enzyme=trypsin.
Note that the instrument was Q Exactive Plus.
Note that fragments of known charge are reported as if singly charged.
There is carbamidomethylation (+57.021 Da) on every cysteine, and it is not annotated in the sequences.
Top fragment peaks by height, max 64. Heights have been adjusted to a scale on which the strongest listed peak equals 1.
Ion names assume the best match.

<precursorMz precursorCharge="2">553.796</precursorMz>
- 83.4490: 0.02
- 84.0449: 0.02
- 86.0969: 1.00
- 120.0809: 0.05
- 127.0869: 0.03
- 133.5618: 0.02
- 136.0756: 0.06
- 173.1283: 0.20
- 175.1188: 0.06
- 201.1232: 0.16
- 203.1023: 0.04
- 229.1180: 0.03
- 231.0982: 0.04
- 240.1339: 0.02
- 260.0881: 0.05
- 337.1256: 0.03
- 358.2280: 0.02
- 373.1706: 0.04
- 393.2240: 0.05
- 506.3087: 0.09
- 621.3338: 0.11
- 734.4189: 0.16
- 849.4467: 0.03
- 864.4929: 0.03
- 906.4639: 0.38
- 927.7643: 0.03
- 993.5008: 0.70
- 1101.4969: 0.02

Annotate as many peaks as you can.
175.1188: y1, 393.2240: y3, 506.3087: y4, 621.3338: y5, 734.4189: y6, 849.4467: y7, 906.4639: y8, 993.5008: y9, 201.1232: b2, 373.1706: b4, 240.1339: b3-H2O, 173.1283: a2, 229.1180: DI internal, 260.0881: SGD internal, 86.0969: imm(L/I), 120.0809: imm(F)

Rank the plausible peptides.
{"ISGDIDLFAR": "confident, 99%"}

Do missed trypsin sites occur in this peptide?
It has none.

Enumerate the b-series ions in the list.
b2 and b4.

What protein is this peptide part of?
UDP-N-acetylmuramoylalanine--D-glutamate ligase (murD, Q9HVZ9), residues 96 to 105.

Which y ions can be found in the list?
y1, y3, y4, y5, y6, y7, y8 and y9.